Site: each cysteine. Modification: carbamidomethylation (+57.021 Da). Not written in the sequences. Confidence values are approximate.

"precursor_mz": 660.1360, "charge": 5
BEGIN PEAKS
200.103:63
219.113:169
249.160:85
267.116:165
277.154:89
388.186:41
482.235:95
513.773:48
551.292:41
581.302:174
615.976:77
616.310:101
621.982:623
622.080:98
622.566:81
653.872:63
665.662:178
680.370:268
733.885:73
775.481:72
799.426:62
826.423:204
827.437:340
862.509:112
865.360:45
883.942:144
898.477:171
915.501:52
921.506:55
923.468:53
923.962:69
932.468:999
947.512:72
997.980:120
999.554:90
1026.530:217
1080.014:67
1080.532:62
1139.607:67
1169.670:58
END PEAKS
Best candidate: TATHAVVFAQLYMPDGQCHGLHSFLVQIR
Confidence: high
Alternative assignments: none
Formula: C148H226N42O40S2
Intensity explained: 83%
Cleavages seen: 17 of 28
Protein: Peroxisomal acyl-coenzyme A oxidase 3 (Acox3, Q9EPL9)
Residues: 203-231
Peak assignments: 200.103 [int AQ] | 219.113 [int FA] | 249.160 [int LY-CO] | 277.154 [int LY] | 482.235 [b5] | 513.773 [b10²⁺] | 551.292 [y14³⁺] | 581.302 [b6] | 621.982 [y16³⁺] | 653.872 [y11²⁺] | 665.662 [y17³⁺] | 680.370 [b7] | 733.885 [y12²⁺] | 775.481 [y6] | 826.423 [y14²⁺] | 827.437 [b8] | 862.509 [y7] | 883.942 [y15²⁺] | 898.477 [b9] | 923.468 [y16-H2O²⁺] | 923.962 [y16-NH3²⁺] | 932.468 [y16²⁺] | 997.980 [y17²⁺] | 999.554 [y8] | 1026.530 [b10] | 1139.607 [b11] | 1169.670 [y10]

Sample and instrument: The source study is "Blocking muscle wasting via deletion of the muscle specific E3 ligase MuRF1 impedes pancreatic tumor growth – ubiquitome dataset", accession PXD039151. The biological material was derived from Mus musculus. Experimental condition: material: tibialis anterior muscle (pooled); extract: diGly (K-ε-GG) ubiquitin remnant peptide enrichment. Enzymatic digestion was performed using trypsin. Spectra from Orbitrap Fusion Lumos, fragmentation method HCD.